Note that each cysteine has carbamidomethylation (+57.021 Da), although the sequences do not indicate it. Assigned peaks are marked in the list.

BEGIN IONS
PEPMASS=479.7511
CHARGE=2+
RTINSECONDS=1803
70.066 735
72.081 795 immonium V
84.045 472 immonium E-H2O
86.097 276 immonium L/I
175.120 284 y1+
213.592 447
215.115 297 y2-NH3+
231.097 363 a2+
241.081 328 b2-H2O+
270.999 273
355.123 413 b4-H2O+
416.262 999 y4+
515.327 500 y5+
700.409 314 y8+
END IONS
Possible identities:
1. EEGGAVALGR | highly likely, 90%
Elemental formula: C39H67N13O15
Theoretical neutral mass: 957.4880 Da
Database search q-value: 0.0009
Observed mass: 957.488 Da

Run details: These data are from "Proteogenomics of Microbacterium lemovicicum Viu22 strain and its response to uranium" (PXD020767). The sample was sourced from Microbacterium sp. LEw-1055. Enzymatic digestion was performed using trypsin. Data acquired on Q Exactive HF.